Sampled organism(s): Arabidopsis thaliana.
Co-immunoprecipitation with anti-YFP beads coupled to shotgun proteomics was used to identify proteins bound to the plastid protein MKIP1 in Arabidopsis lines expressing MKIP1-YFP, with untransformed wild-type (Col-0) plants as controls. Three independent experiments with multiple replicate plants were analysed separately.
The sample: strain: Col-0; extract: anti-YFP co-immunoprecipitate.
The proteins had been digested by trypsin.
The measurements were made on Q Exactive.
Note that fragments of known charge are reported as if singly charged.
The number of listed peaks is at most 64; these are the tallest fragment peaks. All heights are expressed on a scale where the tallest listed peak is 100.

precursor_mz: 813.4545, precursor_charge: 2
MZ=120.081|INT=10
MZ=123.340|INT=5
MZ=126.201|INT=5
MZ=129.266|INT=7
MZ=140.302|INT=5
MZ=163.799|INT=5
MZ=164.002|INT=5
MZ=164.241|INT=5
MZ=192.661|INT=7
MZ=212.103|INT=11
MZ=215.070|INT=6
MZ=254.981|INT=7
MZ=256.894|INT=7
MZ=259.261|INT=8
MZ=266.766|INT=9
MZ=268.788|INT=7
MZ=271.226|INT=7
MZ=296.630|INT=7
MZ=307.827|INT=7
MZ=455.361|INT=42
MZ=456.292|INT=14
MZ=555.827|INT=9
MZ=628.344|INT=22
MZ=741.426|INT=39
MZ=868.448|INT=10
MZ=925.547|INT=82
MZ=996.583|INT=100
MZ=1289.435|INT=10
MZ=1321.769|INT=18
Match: TGFPNIALALGDALPR
Estimated probability: 0.90
Competing matches: n/a
PTMs: none
Precursor error: +0.5 ppm
Intensity explained: 58%
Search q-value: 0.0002
Interpreted peaks: {"456.292": "y4", "628.344": "y6", "741.426": "y7", "925.547": "y9", "996.583": "y10", "212.103": "internal-PN", "120.081": "imm(F)"}